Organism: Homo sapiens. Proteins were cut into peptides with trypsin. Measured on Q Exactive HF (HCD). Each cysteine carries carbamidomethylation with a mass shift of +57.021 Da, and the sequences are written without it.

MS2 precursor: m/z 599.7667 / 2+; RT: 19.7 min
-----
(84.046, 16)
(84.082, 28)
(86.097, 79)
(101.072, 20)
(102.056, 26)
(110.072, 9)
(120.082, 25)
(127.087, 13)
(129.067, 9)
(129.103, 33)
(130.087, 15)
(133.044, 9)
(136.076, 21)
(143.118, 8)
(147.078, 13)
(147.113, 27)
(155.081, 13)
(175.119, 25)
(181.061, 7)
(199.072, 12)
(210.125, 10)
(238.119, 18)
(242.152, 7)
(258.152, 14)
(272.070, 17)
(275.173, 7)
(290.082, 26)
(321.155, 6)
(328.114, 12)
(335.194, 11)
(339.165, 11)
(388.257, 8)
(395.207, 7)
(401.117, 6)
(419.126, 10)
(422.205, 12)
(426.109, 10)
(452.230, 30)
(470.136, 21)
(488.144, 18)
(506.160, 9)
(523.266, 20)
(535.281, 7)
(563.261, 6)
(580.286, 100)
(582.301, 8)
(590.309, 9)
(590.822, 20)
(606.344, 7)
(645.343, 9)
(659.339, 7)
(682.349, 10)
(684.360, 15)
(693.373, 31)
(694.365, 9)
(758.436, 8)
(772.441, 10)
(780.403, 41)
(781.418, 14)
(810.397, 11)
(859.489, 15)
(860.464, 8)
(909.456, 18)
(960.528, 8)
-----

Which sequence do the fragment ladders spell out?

At charge 2+, a precursor m/z of 599.7667 gives a neutral mass of 1197.519 Da.

y ladder, read from the C-terminal end, beginning with water plus a proton (19.018):
y1 175.119: +156.101 = R
y3 395.207: +220.088 = a gap that fits G + Y (order open)
y4 452.230: +57.023 = G
y5 523.266: +71.036 = A
y6 580.286: +57.020 = G
y7 693.373: +113.087 = L/I
y8 780.403: +87.030 = S
y9 909.456: +129.053 = E
Beyond the last y ion, up to the whole peptide (MH+): 289.07 = a gap that fits C(+57.02) + E (order open)

For the b series, read from the N-terminus and start from a proton (1.007):
b2 290.082: +289.075 = a gap that fits C(+57.02) + E (order open)
b3 419.126: +129.044 = E
b4 506.160: +87.034 = S

Combined: <gap 289.075>ESLGAG<gap 220.088>R. These steps give only the mass of each gap. L = Leu or Ile.

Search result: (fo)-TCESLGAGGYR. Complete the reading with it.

289.075 Da is (fo)-TC(cam), whose residues add up to 289.073.
220.088 Da is GY, whose residues add up to 220.085.
Whole peptide: calculated 1197.508 Da, measured 1197.519.

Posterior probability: 0.90
Fragment assignments: y6 at 580.286, Imm-L/I at 86.097, y8 at 780.403, y7 at 693.373, y4 at 452.230, b2 at 290.082, a1 at 102.056, y1 at 175.119, Imm-Y at 136.076, y5 at 523.266, GA-28 internal at 101.072, y9 at 909.456, b4-18 at 488.144, b2-18 at 272.070, Imm-E-18 at 84.046, b3 at 419.126, Imm-C(cam) at 133.044, GA internal at 129.067, b4 at 506.160, LGA internal at 242.152, y3 at 395.207, y6-17 at 563.261, y2-17 at 321.155, b3-18 at 401.117